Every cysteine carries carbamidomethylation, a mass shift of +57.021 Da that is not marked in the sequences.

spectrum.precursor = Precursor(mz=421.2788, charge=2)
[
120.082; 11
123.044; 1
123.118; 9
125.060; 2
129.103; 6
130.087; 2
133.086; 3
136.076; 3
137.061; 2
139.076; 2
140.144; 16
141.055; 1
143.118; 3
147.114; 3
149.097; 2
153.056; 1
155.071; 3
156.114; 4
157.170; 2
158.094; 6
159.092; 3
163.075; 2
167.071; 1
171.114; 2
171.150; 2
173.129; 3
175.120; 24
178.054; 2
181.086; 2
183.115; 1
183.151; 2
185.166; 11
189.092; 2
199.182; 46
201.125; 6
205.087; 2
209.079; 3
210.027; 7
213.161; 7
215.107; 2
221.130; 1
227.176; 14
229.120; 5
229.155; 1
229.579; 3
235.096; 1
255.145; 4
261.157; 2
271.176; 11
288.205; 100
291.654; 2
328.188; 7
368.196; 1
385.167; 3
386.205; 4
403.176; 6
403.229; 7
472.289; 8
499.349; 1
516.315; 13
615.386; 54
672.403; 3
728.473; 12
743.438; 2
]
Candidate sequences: {"IIVLDLR": "good"}
PTMs: none
Monoisotopic mass: 840.5433 Da
Backbone bonds with an ion: 6 of 6
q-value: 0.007
Order not shown by the fragments: none
Peaks accounted for: 158.094 y1-NH3, 175.120 y1, 185.166 internal-IV-CO, 199.182 a2, 201.125 internal-LD-CO, 213.161 internal-IV, 227.176 b2, 229.120 internal-LD, 271.176 y2-NH3, 288.205 y2, 328.188 internal-VLD, 386.205 y3-NH3, 403.229 y3, 516.315 y4, 615.386 y5, 728.473 y6

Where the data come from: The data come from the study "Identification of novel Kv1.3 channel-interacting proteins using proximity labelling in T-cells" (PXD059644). Organism of origin: Homo sapiens. Sample details: strain: Jurkat clone E6-1; material: cells; medium: RPMI-1640 with 10% FBS. Protease for the digest: trypsin. Instrument of acquisition: Q Exactive. Multiply charged fragments may be listed at their singly charged m/z, since the data were charge-deconvoluted.